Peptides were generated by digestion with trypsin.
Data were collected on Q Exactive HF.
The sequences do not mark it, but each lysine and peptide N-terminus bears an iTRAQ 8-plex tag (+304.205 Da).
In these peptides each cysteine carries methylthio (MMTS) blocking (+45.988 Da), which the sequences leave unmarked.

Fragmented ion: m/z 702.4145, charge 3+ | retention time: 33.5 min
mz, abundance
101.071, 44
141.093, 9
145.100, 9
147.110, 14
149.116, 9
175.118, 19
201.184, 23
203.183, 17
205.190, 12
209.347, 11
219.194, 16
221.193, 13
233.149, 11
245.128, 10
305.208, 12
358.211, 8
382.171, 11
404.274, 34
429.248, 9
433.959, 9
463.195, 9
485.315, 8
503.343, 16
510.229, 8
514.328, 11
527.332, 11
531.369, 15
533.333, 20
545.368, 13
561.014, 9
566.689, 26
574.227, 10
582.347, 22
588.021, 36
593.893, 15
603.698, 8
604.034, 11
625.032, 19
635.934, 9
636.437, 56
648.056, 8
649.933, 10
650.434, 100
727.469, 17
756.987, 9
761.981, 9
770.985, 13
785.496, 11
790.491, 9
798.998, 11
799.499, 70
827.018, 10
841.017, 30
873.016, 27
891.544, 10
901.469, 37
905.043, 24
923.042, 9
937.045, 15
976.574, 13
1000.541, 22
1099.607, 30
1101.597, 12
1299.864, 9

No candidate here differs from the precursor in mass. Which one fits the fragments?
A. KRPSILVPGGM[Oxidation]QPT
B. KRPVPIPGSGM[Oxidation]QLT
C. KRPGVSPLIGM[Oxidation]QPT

Best fit: B

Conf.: 99%
Labelled peaks: 650.434 [b6²⁺] | 799.499 [b10²⁺] | 101.071 [immonium Q] | 873.016 [b11²⁺] | 727.469 [b8²⁺] | 937.045 [b12²⁺] | 593.893 [b5²⁺] | 545.368 [b4²⁺] | 770.985 [b9²⁺] | 305.208 [whole tag] | 233.149 [y2] | 574.227 [internal PGSGM[Oxidation]Q] | 1299.864 [b6] | 790.491 [b10-H2O²⁺] | 761.981 [b9-H2O²⁺]